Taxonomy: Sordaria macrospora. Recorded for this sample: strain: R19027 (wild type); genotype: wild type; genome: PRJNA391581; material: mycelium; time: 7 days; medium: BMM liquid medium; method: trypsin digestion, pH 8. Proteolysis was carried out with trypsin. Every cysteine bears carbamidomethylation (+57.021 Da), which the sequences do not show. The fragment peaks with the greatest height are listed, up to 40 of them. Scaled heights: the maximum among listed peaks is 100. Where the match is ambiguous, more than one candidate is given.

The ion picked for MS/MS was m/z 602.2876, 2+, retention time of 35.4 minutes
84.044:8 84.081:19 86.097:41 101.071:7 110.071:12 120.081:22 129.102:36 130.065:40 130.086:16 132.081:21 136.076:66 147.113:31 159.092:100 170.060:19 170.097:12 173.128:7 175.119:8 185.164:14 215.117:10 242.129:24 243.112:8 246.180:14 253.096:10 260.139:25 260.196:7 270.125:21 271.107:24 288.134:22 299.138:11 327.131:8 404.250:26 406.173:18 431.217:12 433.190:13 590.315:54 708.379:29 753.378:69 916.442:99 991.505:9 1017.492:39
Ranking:
  WTYYGESAVK (confidence 0.99)
PTMs: none
Molecular formula: C57H78N12O17
Bonds covered: 7 of 9
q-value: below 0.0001
Protein match: PH domain-containing protein (SMACR_01261, A0A8S8ZXG5)
Stretches of unproven order: G5-E6, S7-A8
Peaks accounted for: 84.044 [immonium E-H2O], 84.081 [immonium K-NH3], 129.102 [y1-H2O], 130.086 [y1-NH3], 136.076 [immonium Y], 147.113 [y1], 159.092 [immonium W], 246.180 [y2], 260.139 [a2], 270.125 [b2-H2O], 288.134 [b2], 404.250 [y4], 433.190 [b3-H2O], 590.315 [y6], 753.378 [y7], 916.442 [y8], 1017.492 [y9]